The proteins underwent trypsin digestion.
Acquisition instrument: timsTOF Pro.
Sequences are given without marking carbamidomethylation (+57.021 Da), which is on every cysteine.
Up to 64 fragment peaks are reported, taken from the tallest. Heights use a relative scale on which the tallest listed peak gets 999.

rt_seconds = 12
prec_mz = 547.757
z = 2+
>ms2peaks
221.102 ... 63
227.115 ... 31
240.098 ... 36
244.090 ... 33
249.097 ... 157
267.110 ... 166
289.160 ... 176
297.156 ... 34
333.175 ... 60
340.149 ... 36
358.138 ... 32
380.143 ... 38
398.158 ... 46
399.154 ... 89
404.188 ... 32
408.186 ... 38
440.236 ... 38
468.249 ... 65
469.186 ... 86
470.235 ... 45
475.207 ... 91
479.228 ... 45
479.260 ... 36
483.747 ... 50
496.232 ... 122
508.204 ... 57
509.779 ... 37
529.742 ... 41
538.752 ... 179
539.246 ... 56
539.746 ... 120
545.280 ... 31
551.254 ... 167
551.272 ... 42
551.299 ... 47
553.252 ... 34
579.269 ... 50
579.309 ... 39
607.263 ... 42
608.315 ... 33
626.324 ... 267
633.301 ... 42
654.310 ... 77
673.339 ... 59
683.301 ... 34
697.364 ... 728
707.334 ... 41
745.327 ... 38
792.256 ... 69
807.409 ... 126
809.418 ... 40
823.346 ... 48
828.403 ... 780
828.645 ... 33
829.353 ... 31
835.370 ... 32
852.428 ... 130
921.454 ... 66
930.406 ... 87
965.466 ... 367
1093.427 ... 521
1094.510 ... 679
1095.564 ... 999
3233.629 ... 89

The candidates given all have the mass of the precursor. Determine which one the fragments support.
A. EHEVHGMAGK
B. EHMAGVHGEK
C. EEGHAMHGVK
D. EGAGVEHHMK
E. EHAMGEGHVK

Option B. Ion types: b and y; matched: 3 for A, 8 for B, 1 for C, 1 for D and 5 for E.

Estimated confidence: confident, 99%
Peak labels: 249.097 = b2-18 | 267.110 = b2 | 333.175 = y3 | 380.143 = b3-18 | 469.186 = b4 | 470.235 = y4 | 508.204 = b5-18 | 538.752 = p-18^2 | 539.246 = p-17^2 | 551.299 = y5-18 | 607.263 = b6-18 | 608.315 = y6-18 | 626.324 = y6 | 697.364 = y7 | 828.403 = y8 | 965.466 = y9 | 1094.510 = p